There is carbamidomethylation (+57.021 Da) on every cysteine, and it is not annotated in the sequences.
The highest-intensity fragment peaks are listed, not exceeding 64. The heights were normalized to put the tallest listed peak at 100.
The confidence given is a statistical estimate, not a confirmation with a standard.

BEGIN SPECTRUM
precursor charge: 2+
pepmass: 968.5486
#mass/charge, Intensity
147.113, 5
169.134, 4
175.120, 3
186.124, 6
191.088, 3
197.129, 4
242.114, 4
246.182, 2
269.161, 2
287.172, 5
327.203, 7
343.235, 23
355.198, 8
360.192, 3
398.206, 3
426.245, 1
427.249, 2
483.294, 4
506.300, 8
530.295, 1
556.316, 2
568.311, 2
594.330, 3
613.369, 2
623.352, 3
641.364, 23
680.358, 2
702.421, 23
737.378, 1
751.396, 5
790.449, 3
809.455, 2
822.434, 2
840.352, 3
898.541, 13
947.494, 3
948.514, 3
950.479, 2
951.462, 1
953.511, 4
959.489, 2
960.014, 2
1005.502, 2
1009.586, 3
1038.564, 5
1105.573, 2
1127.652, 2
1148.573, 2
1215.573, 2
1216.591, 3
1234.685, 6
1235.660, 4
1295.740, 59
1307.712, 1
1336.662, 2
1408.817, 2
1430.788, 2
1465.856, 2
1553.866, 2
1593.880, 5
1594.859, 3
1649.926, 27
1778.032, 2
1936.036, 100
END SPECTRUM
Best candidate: TGKPSGLPATQPVPVYPVK (prob. 99%)
Modifications: none
Calculated mass: 1935.0829 Da
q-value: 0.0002
Stretches of unproven order: T1-G2, P4-S5, P8-A9, T10-Q11, P14-V15
Labelled peaks:
147.113,y1
169.134,int. PV-CO
186.124,int. GK
197.129,int. PV
242.114,int. PSG
246.182,y2
269.161,b3-H2O
287.172,b3
343.235,y3
355.198,int. PSGL
360.192,int. PVY
398.206,int. PATQ
506.300,y4
556.316,int. PVPVY
568.311,b12++
594.330,int. PATQPV
613.369,a7
623.352,b7-H2O
641.364,b7
702.421,y6
809.455,b9
898.541,y8
1009.586,y9-NH3
1038.564,b11
1127.652,y10
1234.685,b13
1295.740,y12
1408.817,y13
1465.856,y14
1593.880,b16
1649.926,y16
1778.032,y17

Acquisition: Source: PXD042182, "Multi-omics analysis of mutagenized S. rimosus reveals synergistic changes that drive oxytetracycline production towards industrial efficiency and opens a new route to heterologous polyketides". The sample comes from Streptomyces rimosus subsp. rimosus. Sample details: material: cells. The proteins were cleaved with trypsin. These spectra were measured on Q Exactive HF. The peak lists were processed by MaxQuant, which moves fragments of known charge to their 1+ m/z.